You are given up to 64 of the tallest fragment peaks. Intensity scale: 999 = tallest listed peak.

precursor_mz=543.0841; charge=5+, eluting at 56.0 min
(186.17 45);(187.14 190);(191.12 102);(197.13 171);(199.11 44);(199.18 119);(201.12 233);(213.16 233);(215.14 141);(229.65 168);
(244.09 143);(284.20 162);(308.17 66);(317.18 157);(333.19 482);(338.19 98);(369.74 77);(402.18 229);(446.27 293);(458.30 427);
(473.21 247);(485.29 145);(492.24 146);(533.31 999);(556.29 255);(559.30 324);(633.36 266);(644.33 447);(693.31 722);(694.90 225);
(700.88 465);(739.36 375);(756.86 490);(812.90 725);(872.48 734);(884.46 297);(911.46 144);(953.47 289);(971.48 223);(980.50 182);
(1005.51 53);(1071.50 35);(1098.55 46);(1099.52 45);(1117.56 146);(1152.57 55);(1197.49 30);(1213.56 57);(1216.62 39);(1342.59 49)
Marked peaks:
333.19,y3 +ASR
446.27,y4 +L
533.31,y5 +S
402.18,b3 +TYH
473.21,b4 +A
556.29,b10++
739.36,b13++ +HTQ
812.90,b14++ +F
1216.62,b23-H2O++
Possible identities: {"TYHAPAQQLTHTQFPVASSISLASR": 0.90}
Matched intensity: 31%; Bond coverage: 8 of 24; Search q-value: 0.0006; Source protein: Msx2-interacting protein (Spen, Q62504); Protein's organism: Mus musculus; Observed mass: 2710.384 Da

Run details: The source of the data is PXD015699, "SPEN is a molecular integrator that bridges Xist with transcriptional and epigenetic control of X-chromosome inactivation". Organism of origin: Mus musculus. The sample: material: nuclear extract; extract: GFP-trap immunoprecipitate. Digestion was done with trypsin. Mass spectrometer Q Exactive HF-X, fragmentation HCD.